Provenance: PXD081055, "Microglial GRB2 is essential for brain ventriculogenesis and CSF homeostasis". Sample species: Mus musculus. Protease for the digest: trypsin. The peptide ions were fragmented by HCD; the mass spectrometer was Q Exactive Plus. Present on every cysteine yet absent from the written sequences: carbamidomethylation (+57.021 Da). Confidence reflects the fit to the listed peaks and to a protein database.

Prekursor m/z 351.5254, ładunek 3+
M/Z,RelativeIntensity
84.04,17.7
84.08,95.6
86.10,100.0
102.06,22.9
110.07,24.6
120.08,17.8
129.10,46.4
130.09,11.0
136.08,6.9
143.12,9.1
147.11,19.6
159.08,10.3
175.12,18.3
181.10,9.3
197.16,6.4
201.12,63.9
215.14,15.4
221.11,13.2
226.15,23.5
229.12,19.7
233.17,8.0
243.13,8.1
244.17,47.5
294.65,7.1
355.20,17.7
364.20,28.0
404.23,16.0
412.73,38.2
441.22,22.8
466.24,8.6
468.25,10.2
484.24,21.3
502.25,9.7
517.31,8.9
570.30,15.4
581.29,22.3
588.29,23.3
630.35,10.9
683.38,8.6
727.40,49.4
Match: VEPPKEEPK (confidence 0.99)
Modifications: none; Calculated mass: 1051.5550 Da; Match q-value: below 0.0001; Source protein: Heat shock 70 kDa protein 4 (Hspa4, Q61316); Order taken from the database: V1-E2
Peak assignments: immonium K-NH3 at 84.08 | a2 at 201.12 | y6 at 727.40 | y2 at 244.17 | y1-H2O at 129.10 | y7 2+ at 412.73 | y6 2+ at 364.20 | y2-H2O at 226.15 | immonium E at 102.06 | int(PPKEE) at 581.29 | y4-H2O at 484.24 | b2 at 229.12 | y1 at 147.11 | immonium E-H2O at 84.04 | y3-H2O at 355.20 | y1-NH3 at 130.09 | y5 at 630.35 | y8-H2O 2+ at 468.25 | y4 at 502.25